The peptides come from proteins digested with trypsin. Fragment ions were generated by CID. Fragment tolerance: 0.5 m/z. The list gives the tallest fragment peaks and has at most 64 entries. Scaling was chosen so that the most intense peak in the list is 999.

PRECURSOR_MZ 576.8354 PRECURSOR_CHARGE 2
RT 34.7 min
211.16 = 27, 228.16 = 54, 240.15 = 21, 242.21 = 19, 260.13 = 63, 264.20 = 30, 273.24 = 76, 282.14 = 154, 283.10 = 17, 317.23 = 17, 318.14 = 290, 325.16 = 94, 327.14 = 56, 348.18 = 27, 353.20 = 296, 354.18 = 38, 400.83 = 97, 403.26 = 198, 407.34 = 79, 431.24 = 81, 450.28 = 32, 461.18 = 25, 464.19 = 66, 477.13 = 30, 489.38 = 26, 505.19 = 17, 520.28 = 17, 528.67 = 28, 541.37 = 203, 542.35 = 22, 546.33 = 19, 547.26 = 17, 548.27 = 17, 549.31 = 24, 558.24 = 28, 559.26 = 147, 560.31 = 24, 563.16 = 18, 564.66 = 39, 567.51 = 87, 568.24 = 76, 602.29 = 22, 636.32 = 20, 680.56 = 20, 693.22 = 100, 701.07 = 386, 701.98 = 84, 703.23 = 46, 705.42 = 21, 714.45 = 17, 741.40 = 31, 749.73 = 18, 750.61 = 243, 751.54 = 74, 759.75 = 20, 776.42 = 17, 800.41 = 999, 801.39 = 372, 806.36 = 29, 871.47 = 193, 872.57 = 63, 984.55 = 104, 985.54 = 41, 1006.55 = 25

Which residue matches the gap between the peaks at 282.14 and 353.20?
A difference of 71.06 is observed; it matches alanine (A), residue mass 71.04.

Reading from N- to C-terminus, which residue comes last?
Lysine (K).

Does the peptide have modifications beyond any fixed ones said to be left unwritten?
The answer is no.

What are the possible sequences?
APLAPGSLEAVK, probability 99%

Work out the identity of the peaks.
y2-H2O 228.16; b3-H2O 264.20; b3 282.14; y3 317.23; a4 325.16; b4 353.20; b4 M+1 354.18; y8 2+ 400.83; b5 450.28; b6-H2O 489.38; y11 2+ or y5-H2O 541.37; y5 559.26; y5 M+1 560.31; y8 800.41; y8 M+1 801.39; y9 871.47; y9 M+1 872.57; y10 984.55; y10 M+1 985.54; b11 1006.55

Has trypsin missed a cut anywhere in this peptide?
Missed cleavages: none.

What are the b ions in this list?
b3, b4, b5 and b11.